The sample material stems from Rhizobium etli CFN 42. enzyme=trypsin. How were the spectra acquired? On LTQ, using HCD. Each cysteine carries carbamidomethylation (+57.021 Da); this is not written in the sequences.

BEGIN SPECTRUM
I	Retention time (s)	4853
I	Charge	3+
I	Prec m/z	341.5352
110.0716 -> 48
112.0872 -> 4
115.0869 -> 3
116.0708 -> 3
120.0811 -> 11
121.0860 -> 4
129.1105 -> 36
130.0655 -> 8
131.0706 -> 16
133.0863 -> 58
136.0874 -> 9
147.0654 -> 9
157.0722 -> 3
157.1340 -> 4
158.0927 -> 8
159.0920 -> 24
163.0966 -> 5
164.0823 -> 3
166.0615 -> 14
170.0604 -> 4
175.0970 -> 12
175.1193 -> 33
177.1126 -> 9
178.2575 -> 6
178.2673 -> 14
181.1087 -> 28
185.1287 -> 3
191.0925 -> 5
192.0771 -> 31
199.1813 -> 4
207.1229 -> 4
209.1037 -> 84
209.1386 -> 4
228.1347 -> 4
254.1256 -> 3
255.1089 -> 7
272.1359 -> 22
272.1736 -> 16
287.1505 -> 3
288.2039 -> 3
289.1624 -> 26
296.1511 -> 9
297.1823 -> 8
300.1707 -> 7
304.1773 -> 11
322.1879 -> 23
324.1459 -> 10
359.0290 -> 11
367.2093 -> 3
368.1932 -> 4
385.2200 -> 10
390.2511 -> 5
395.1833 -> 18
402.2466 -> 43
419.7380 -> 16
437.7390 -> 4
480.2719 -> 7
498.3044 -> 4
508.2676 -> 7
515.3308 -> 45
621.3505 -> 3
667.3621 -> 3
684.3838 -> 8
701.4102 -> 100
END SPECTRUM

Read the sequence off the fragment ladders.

With a charge of 3+, the precursor at m/z 341.5352 amounts to 1021.584 Da as a neutral molecule.

For the y series, read from the C-terminus and start from water plus a proton (19.018):
y1 175.1193: +156.1015 = R
y2 289.1624: +114.0431 = N
y3 402.2466: +113.0842 = L/I
y4 515.3308: +113.0842 = L/I
y5 701.4102: +186.0794 = W
Intact peptide (MH+) less the final y ion: 321.18 = residues left unassigned

b fragments, read from the N-terminus, starting with one proton (1.007):
b2 185.1287: +184.1214 = a gap that fits A + L/I (order open)
b3 322.1879: +137.0592 = H
b4 508.2676: +186.0797 = W
b5 621.3505: +113.0829 = L/I
Interval from the last b ion to the full peptide (MH+ less H2O): 383.23 = residues left unassigned

Sequence with mass gaps: <gap 184.1214>HWLLNR. L = Leu or Ile.

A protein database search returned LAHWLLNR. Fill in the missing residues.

The gap of 184.1214 is LA, calculated 184.121.
The whole peptide comes to 1021.582 Da, against 1021.584 measured.

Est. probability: 0.99
Assigned peaks: 175.12 [y1], 289.16 [y2], 402.25 [y3], 515.33 [y4], 701.41 [y5], 419.74 [y6++], 185.13 [b2], 322.19 [b3], 508.27 [b4], 621.35 [b5], 158.09 [y1-NH3], 272.14 [y2-NH3], 385.22 [y3-NH3], 498.30 [y4-NH3], 684.38 [y5-NH3], 304.18 [b3-H2O], 157.13 [a2], 480.27 [a4], 181.11 [int(AH-CO)], 209.10 [int(AH)], 228.13 [int(LN)], 272.17 [int(WL-CO)], 296.15 [int(HW-CO)], 300.17 [int(WL)], 324.15 [int(HW)], 395.18 [int(AHW)], 110.07 [imm(H)], 112.09 [imm(R-NH3)], 159.09 [imm(W)]